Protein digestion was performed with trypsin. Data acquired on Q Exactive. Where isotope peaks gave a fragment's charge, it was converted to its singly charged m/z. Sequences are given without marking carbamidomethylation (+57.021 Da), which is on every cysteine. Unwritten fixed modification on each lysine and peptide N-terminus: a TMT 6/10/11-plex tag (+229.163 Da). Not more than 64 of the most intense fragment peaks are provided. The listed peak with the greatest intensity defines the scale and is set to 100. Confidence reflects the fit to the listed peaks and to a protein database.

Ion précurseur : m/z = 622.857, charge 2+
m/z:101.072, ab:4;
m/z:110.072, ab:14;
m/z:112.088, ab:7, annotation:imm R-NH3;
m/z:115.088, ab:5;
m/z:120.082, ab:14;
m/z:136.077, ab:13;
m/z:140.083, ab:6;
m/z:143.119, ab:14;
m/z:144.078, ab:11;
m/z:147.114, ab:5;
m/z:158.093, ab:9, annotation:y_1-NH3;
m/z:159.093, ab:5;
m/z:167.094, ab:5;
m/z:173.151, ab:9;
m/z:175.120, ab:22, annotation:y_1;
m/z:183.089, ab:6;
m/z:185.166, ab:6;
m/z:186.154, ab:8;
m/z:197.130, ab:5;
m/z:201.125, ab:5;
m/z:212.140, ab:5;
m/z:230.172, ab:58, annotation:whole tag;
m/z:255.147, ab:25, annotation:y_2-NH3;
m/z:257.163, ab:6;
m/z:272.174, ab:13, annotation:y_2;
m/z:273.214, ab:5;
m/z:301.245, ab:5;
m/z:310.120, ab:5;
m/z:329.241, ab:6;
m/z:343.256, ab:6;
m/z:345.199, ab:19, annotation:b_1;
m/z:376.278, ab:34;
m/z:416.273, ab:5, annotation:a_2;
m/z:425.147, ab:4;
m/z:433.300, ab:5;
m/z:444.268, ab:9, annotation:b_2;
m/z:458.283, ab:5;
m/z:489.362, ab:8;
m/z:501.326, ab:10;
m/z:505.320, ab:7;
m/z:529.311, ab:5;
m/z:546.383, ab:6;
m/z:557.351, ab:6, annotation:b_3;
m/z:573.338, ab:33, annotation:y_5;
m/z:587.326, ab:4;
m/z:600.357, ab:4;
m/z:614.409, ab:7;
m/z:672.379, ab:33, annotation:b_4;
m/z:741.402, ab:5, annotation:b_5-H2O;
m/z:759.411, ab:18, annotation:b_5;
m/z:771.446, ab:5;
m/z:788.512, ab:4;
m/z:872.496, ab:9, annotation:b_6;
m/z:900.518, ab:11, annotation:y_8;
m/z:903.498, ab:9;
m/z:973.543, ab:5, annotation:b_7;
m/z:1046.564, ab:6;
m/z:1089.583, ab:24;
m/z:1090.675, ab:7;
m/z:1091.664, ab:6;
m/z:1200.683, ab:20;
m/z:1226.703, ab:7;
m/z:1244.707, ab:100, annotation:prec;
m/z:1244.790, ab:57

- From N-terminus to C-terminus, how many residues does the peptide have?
  Residues: 9.

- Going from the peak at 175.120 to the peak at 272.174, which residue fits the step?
  The gap is 97.054, which matches proline (P), residue mass 97.053.

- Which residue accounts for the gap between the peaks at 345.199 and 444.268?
  The observed gap, 99.069, agrees with the residue mass of valine (V), 99.068.

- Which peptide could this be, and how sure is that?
  DVLDSLTPR - secure, 99%

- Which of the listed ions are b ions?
  b1, b2, b3, b4, b5, b6 and b7.

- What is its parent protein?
  RNA polymerase sigma factor RpoD (rpoD, A0AAE5ZF55), residues 782 to 790 (other genes whose proteins hold it: 1).

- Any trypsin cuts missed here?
  Missed sites: 0.